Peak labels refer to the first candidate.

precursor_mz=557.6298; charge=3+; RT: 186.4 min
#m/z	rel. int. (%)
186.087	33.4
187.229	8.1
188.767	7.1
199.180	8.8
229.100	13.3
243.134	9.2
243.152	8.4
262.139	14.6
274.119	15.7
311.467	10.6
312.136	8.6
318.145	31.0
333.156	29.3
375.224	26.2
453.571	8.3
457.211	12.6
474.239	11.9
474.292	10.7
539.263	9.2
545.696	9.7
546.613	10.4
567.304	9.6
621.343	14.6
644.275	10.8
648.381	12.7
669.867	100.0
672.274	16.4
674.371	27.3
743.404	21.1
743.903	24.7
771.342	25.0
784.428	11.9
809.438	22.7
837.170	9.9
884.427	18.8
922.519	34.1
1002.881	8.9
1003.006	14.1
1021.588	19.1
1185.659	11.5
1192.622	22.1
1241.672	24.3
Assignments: y2 = 262.14, y3 = 375.22, y4 = 474.29, y7 = 809.44, y8 = 922.52, y9 = 1021.59, y11 = 1241.67, y11²⁺ = 621.34, y12²⁺ = 669.87, y13²⁺ = 743.40, b2 = 186.09, b3 = 333.16, int PGY = 318.15, y13²⁺ M+1 = 743.90
Sequences that fit:
1. NAFPGYVLIEAVLDK with a sodium ion in place of a proton (+21.982 Da); the site is not settled (90%)
Source protein: Transcription termination/antitermination protein NusG (nusG, Q8KG20)

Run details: Taxonomy: Chlorobaculum tepidum TLS. Recorded for this sample: material: whole cell lysate; time: 40 hours post incubation. Enzyme used for proteolysis: trypsin. The experiment used HCD for fragmentation.